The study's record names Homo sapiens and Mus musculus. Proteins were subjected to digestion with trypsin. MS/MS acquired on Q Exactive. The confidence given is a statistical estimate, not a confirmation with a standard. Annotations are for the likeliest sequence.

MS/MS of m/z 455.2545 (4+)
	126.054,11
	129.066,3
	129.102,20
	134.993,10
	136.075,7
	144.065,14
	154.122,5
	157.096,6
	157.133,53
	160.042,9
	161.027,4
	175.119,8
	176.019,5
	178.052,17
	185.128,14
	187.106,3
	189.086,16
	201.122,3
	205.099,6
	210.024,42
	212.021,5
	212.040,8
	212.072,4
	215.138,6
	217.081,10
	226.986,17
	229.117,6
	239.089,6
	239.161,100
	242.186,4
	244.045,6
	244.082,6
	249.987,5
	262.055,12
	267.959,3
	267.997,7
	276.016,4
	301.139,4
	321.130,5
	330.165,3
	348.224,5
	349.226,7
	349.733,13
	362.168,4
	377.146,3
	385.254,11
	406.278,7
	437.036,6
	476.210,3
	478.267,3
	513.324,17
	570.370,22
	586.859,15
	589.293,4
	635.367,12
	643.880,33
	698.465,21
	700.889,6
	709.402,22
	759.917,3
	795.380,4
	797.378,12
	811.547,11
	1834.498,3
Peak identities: 175.119 (y1+) | 385.254 (y3+) | 570.370 (y5+) | 698.465 (y6+) | 349.733 (y6++) | 811.547 (y7+) | 406.278 (y7++) | 513.324 (y9++) | 586.859 (y10++) | 643.880 (y11++) | 709.402 (y12++) | 759.917 (y13++) | 185.128 (b2+) | 635.367 (y11-NH3++) | 700.889 (y12-NH3++) | 157.133 (a2+) | 330.165 (internal-LDT) | 362.168 (internal-FDV) | 377.146 (internal-NFD) | 476.210 (internal-NFDV)
Peptide candidates:
- ALDTMNFDVIKGKPIR (almost certain, 99%)
Modified residues: none
Calculated mass: 1816.9869 Da
Intensity explained: 39%
Cleavages seen: 11 of 15
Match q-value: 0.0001
Source protein: Polyadenylate-binding protein 4 (PABPC4, Q13310)
Taxon: Homo sapiens
Stretches of unproven order: A1-L2, D8-V9, G12-K13, P14-I15